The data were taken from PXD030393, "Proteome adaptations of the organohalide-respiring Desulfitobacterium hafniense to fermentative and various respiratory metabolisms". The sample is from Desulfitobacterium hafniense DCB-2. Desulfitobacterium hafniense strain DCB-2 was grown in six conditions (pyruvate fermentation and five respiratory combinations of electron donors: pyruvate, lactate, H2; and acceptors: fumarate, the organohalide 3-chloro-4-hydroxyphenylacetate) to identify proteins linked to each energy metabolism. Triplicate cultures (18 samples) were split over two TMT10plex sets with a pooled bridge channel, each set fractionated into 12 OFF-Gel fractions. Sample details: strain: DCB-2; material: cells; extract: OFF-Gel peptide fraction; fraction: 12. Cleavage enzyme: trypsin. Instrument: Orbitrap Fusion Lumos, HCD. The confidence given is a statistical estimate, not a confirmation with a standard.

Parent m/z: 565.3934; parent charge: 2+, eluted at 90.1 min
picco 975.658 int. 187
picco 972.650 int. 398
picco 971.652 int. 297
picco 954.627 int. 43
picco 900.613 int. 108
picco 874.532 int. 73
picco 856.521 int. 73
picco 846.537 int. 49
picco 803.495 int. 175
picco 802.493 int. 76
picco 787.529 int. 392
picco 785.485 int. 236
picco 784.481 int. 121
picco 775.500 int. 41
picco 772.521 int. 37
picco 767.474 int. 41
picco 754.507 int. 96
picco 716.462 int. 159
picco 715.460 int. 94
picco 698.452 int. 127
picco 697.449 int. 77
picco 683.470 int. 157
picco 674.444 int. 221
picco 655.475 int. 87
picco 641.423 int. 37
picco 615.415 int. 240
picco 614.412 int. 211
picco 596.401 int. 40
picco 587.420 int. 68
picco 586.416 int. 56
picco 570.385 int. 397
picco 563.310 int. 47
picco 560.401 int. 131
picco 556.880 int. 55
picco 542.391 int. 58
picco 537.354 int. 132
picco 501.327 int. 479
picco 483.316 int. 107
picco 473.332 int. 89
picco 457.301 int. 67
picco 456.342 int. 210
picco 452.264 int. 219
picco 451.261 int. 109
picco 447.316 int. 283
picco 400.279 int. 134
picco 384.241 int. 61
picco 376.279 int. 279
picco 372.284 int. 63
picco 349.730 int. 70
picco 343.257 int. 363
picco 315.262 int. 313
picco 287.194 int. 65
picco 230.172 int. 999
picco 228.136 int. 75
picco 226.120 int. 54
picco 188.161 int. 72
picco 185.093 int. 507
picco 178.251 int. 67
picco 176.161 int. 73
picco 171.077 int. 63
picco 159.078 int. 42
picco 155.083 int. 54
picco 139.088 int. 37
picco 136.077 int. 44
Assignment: (+229.16)-ILGVAAK(+229.16) (0.75)
Measured neutral mass: 1128.772 Da
Ion assignments: 376.279 y1; 447.316 y2; 674.444 y5; 787.529 y6; 343.257 b1; 456.342 b2; 683.470 b5; 754.507 b6; 501.327 y3-NH3; 315.262 a1; 655.475 a5; 556.880 parent-NH3²⁺; 228.136 int. GVA; 230.172 intact tag